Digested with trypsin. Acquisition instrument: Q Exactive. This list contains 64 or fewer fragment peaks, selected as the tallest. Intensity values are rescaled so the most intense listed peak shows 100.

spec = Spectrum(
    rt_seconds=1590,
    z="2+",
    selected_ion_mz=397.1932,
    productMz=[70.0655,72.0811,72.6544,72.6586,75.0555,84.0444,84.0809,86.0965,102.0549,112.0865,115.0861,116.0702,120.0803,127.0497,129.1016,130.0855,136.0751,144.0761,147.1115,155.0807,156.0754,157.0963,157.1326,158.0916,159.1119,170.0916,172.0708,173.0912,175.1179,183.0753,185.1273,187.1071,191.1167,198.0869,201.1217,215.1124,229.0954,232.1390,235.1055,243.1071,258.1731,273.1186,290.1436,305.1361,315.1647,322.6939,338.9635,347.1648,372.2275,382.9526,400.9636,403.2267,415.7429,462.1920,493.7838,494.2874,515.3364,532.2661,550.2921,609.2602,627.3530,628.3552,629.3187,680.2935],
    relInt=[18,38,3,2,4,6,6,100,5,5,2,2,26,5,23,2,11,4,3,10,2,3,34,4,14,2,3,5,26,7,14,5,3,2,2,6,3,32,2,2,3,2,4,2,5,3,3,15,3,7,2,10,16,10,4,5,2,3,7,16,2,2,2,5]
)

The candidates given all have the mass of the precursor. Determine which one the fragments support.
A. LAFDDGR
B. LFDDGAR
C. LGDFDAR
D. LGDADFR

Choice A (LAFDDGR).

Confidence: confident
Fragment ions: 175.12 (y1+) | 232.14 (y2+) | 347.16 (y3+) | 462.19 (y4+) | 609.26 (y5+) | 305.14 (y5++) | 680.29 (y6+) | 185.13 (b2+) | 158.09 (y1-NH3+) | 215.11 (y2-NH3+) | 157.13 (a2+) | 86.10 (Imm-L/I) | 112.09 (Imm-R-NH3) | 120.08 (Imm-F)